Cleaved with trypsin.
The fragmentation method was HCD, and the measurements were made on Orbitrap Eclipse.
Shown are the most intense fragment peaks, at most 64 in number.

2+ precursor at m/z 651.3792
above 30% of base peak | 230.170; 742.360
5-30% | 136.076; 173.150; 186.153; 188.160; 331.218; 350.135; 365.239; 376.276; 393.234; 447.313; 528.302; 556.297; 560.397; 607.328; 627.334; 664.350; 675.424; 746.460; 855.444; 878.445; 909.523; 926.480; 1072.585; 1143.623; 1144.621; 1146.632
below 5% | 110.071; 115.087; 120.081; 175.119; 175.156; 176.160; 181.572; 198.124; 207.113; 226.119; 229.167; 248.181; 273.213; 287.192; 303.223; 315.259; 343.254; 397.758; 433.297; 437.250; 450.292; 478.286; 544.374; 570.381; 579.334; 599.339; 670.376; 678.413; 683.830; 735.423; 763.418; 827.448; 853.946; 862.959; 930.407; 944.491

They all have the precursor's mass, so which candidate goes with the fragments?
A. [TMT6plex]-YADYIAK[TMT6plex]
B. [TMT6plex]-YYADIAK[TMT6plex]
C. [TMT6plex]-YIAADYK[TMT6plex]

[TMT6plex]-YYADIAK[TMT6plex], listed as B.

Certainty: confident
Assignments: 376.276 (y1); 447.313 (y2); 560.397 (y3); 675.424 (y4); 746.460 (y5); 909.523 (y6); 393.234 (b1); 556.297 (b2); 627.334 (b3); 742.360 (b4); 855.444 (b5); 926.480 (b6); 365.239 (a1); 528.302 (a2); 599.339 (a3); 827.448 (a5); 350.135 (internal YAD); 136.076 (immonium Y); 230.170 (tag ion)